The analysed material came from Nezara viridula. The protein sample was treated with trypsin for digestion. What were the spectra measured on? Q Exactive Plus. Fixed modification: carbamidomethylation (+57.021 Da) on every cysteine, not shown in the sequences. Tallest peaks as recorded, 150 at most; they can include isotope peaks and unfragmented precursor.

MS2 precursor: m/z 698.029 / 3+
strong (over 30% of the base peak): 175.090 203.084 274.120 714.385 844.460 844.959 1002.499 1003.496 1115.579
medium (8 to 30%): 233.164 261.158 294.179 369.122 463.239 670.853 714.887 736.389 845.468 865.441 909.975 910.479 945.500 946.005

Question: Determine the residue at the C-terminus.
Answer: It is lysine (K).

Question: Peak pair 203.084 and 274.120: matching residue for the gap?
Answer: The match is alanine (A): gap 71.036, residue mass 71.037.

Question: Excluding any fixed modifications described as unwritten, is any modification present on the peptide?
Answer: No modification to report.

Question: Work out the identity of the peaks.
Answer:
ion	m/z
y2 +FK	294.179
y7	736.389
y8 +E	865.441
y9 +H	1002.499
y10 +I	1115.579
y13^2+ +AQL	714.385
y15^2+ +FL	844.460
y16^2+ +M	909.975
y17^2+ +A	945.500
b2 +MA	203.084
b3 +A	274.120
a2	175.090
FL-CO internal	233.164
FL internal	261.158
y13^2+ iso1	714.887
y15^2+ iso1	844.959
y15^2+ iso2	845.468
y16^2+ iso1	910.479
y17^2+ iso1	946.005
y9 iso1	1003.496

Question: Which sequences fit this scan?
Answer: MAAMFLAQLIHESGGLQFK
Confidence in the match: high, 99%

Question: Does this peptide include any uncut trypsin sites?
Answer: Missed sites: 0.

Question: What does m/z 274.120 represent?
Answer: m/z 274.120 corresponds to b3, i.e. the first 3 residues (MAA), charge 1+.

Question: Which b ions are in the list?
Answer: b2 and b3.

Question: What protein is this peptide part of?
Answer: Glycoside hydrolase family 19 catalytic domain-containing protein (NEZAVI_LOCUS10142, A0A9P0MQA6), residues 73 to 91.